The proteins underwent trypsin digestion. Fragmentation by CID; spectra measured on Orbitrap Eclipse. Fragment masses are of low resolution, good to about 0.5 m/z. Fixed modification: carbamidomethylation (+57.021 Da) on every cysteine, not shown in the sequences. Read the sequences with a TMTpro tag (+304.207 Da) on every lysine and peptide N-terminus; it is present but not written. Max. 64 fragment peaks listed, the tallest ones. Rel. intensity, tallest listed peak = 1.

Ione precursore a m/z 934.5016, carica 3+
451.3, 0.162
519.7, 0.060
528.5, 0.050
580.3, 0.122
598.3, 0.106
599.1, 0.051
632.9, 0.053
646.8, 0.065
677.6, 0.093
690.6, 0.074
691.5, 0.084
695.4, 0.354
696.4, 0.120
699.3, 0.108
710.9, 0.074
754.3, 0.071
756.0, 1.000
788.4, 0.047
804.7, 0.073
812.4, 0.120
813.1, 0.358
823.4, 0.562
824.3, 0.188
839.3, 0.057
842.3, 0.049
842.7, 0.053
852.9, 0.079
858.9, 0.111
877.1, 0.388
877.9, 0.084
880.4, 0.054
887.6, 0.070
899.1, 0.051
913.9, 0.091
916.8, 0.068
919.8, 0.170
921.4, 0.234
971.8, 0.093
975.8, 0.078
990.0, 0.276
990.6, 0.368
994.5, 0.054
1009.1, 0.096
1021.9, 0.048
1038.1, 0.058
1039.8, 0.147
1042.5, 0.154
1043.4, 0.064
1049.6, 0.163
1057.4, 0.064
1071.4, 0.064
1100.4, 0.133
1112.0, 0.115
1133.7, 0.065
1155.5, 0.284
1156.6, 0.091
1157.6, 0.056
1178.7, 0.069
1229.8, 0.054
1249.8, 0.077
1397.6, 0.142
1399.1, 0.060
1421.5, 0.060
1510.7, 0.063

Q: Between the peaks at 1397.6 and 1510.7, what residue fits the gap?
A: Gap: 113.1 | Match: leucine or isoleucine (L/I) | Residue mass: 113.1

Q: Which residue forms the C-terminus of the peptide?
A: K (lysine).

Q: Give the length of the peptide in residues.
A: The peptide is 18 residues long.

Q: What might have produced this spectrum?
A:
#1 CIEDGYINQLLEIIQDEK, high, 99%

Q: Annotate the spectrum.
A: b10²⁺ 756.0, y4 823.4, b12²⁺ 877.1, y14²⁺ 990.6, y3 695.4, b7 1155.5, b14²⁺ 990.0, y4 13C 824.3, y6 1049.6, y1 451.3, b6 1042.5, b9 1397.6, y2 580.3, b11²⁺ 812.4, y3 13C 696.4, b9²⁺ 699.3, b7 13C 1156.6, y7 1178.7, b6 13C 1043.4, b10 1510.7, y12²⁺ 880.4

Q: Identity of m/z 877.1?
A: The m/z 877.1 peak is b12²⁺, meaning the first 12 residues (CIEDGYINQLLE), charge 2+.